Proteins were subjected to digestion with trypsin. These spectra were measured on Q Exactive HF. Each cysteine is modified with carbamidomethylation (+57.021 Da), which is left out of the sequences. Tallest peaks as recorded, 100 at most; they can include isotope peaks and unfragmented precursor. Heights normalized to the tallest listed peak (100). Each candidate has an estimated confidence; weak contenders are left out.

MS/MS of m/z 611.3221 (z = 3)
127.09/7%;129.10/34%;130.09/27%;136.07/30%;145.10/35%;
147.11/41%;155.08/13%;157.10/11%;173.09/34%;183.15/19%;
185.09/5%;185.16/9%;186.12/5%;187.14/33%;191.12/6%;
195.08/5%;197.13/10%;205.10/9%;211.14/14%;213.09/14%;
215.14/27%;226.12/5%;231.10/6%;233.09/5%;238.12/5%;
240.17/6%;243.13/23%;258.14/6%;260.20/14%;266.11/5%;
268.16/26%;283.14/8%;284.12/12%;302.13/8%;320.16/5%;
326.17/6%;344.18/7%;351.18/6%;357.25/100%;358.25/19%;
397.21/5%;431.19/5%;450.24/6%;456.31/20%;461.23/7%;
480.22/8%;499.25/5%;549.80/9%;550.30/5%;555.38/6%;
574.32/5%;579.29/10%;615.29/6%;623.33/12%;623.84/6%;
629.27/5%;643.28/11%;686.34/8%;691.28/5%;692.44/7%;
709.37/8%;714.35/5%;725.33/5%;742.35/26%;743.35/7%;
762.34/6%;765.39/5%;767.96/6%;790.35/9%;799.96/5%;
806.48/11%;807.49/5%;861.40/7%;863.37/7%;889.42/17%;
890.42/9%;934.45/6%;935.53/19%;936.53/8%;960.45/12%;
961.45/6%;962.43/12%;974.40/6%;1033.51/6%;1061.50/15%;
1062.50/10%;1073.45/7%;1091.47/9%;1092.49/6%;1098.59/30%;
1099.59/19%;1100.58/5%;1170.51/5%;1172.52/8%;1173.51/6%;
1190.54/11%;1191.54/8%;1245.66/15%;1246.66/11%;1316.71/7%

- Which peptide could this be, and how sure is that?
  ATIETAFYENHVVPLK [0.99]

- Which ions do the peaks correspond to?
  y1-H2O: 129.10
y1-NH3: 130.09
imm. Y: 136.07
a2: 145.10
y1: 147.11
b2-H2O: 155.08
b2: 173.09
int PL-CO: 183.15
int TI-CO: 187.14
int VP: 197.13
int PL: 211.14
int ET-H2O: 213.09
int TI: 215.14
int ET: 231.10
int IE: 243.13
y2: 260.20
b3-H2O: 268.16
int ETA-H2O: 284.12
int ETA: 302.13
int TAF: 320.16
int TIE-H2O: 326.17
int TIE: 344.18
int NHV: 351.18
y3: 357.25
y3 isotope: 358.25
b4-H2O: 397.21
int NHVV: 450.24
y4: 456.31
int ENHV: 480.22
y9(2+): 549.80
y9(2+) isotope: 550.30
y5: 555.38
y10(2+): 623.33
y10(2+) isotope: 623.84
y6: 692.44
y12(2+): 709.37
y13-NH3(2+): 765.39
y7: 806.48
y7 isotope: 807.49
y8: 935.53
y8 isotope: 936.53
y9: 1098.59
y9 isotope: 1099.59
y10: 1245.66
y10 isotope: 1246.66
y11: 1316.71

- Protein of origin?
  phosphoenolpyruvate carboxykinase (ATP) (IGS65_001645, A0AAX1K3W5), residues 24 to 39.

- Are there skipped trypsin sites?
  No site was missed.

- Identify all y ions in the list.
  y1, y2, y3, y4, y5, y6, y7, y8, y9, y10, y11 and y12.

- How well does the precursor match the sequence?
  Theory gives m/z 611.3245; the error is then -3.9 ppm.